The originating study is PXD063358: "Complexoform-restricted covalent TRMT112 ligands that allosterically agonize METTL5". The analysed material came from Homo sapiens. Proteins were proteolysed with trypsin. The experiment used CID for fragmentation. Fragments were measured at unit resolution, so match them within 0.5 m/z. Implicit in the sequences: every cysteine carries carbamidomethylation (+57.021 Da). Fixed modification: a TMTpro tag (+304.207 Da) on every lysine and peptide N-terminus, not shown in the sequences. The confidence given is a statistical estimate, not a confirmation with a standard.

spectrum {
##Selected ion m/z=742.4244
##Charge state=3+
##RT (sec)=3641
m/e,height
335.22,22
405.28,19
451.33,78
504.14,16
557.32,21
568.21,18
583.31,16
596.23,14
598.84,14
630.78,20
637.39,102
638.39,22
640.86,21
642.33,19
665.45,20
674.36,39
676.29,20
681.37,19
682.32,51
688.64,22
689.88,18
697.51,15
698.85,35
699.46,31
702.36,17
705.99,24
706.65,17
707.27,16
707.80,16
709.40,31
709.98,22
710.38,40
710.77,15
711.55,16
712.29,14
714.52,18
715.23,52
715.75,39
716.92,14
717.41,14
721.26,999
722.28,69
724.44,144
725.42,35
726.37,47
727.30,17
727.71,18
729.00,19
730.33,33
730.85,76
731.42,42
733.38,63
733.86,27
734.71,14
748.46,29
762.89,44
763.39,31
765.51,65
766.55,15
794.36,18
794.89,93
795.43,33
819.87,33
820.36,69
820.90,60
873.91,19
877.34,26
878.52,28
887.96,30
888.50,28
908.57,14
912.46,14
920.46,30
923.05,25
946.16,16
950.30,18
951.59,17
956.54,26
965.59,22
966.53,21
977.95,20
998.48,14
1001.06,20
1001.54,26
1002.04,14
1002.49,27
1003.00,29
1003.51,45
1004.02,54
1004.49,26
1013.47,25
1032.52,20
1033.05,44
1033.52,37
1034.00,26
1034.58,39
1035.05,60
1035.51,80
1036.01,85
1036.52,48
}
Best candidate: KGSMTM[+15.9949]SIQWK, probability 80% / KGSM[+15.9949]TMSIQWK, probability 10%
Localization is not certain.
Observed mass: 2224.251 Da
What each peak is (top candidate): 451.33: y(1) +K, 637.39: y(2) +W, 765.51: y(3) +Q, 878.52: y(4) +I, 965.59: y(5) +S, 794.89: b(9)^2, 638.39: y(2) 13C, 766.55: y(3) 13C